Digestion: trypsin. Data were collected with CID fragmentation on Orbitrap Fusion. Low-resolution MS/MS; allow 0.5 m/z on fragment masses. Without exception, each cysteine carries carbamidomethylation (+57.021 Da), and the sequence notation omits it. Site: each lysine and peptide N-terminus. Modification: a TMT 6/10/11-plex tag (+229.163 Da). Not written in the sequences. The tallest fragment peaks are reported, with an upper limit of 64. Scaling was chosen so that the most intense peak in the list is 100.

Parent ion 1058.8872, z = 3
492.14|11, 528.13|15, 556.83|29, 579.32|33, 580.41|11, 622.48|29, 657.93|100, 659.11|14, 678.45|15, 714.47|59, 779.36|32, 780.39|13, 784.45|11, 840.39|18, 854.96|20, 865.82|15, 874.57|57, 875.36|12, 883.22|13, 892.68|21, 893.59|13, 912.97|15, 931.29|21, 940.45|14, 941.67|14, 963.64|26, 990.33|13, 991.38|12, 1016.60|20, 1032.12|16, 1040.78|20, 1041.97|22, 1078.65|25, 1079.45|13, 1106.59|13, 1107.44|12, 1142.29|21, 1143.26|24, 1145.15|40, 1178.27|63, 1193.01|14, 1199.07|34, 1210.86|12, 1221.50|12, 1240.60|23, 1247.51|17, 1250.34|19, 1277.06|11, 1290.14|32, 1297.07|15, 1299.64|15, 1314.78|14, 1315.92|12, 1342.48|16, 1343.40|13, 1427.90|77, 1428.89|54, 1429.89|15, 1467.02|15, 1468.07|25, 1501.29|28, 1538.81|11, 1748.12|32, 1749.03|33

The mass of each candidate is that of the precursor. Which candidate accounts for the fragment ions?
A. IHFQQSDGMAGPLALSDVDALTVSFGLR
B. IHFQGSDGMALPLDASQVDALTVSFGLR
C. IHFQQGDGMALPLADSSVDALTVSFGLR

It's C: IHFQQGDGMALPLADSSVDALTVSFGLR. b and y ion matches: 15 for A, 12 for B and 27 for C.

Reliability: 0.99
Labelled peaks:
mz,ion
492.14,y4
556.83,b8^2
579.32,y5
580.41,y5+i
622.48,b9^2
657.93,b10^2
678.45,y6
714.47,b11^2
779.36,y7
780.39,y7+i
854.96,b14^2
874.57,y17^2
892.68,y8
893.59,y8+i
931.29,y18^2
940.45,b6
963.64,y9
1032.12,y20^2
1078.65,y10
1106.59,b19^2
1142.29,b20^2
1199.07,b21^2
1210.86,y24^2
1314.78,b10
1315.92,b10+i
1342.48,b24^2
1427.90,b11
1428.89,b11+i
1748.12,y17
1749.03,y17+i